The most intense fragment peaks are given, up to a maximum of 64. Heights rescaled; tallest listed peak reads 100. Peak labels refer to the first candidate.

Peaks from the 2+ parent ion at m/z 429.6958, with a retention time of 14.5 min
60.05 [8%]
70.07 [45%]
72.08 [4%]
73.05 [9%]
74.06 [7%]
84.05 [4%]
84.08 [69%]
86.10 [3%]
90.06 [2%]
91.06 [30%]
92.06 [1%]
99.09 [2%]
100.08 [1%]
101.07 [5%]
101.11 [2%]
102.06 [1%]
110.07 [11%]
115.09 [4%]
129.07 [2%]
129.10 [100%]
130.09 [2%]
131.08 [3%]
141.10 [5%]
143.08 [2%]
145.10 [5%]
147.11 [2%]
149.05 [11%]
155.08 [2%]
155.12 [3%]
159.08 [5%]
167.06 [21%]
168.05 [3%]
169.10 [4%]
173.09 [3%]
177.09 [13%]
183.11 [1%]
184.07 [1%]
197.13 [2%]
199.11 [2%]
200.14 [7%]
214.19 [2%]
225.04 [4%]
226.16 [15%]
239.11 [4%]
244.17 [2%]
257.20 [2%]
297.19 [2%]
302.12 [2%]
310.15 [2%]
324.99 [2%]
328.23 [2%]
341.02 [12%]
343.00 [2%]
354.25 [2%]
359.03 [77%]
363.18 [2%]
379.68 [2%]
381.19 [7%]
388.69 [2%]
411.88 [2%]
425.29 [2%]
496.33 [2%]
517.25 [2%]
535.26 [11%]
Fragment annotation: 90.06 [y1 +A] | 177.09 [y2 +S] | 239.11 [b2 +HT] | 310.15 [b3 +A] | 381.19 [b4 +A] | 535.26 [b6 +PG] | 159.08 [y2-18] | 363.18 [b4-18] | 517.25 [b6-18] | 60.05 [Imm-S] | 70.07 [Imm-P] | 74.06 [Imm-T] | 110.07 [Imm-H]
First choice: HTAAPGM(+15.99)SA (confidence 99%)
Modified residues: oxidation on M7
Precursor error: +8.0 ppm
Share of listed intensity explained: 21%
Backbone bonds with an ion: 6 of 8
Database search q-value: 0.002
Species: Homo sapiens
Stretches of unproven order: H1-T2, P5-G6

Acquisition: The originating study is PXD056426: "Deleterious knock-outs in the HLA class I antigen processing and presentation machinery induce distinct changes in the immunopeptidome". In terms of species, the sample is from Homo sapiens. Sample conditions: strain: HAP1; material: cultured cells; extract: HLA class I immunopeptides (W6/32 immunoprecipitation). No protease was added before measurement. Instrument: Q Exactive HF, HCD.